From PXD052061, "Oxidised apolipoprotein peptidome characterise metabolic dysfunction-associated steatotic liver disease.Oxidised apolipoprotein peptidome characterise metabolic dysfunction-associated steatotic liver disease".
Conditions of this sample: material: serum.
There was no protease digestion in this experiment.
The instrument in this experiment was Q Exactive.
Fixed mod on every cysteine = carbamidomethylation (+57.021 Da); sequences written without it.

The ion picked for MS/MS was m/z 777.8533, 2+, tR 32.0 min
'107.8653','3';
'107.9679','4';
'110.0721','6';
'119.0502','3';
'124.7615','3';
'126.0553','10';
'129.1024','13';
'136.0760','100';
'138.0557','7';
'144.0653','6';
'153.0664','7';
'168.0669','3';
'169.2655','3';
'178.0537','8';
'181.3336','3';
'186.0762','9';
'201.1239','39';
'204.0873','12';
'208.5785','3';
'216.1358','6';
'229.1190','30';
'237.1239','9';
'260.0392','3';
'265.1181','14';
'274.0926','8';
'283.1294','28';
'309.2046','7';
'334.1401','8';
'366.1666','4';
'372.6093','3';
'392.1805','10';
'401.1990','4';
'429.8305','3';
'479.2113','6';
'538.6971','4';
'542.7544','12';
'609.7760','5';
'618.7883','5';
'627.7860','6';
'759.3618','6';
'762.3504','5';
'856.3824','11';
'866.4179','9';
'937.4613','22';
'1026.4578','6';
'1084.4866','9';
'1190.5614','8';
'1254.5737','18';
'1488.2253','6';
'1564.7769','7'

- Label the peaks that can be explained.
  y_2 283.1294, b_2 229.1190, b_3 392.1805, b_4 479.2113, b_8 866.4179, b_9 937.4613, b_10 1084.4866, b_10²⁺ 542.7544, y_2-H2O 265.1181, y_3-H2O 366.1666, b_12-H2O 1254.5737, b_12-H2O²⁺ 627.7860, a_2 201.1239, int. SK 216.1358, Imm-Y 136.0760

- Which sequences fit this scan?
  DLYSKSTAAM[Oxidation]STYT
Confidence: 99%

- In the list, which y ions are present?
  y2.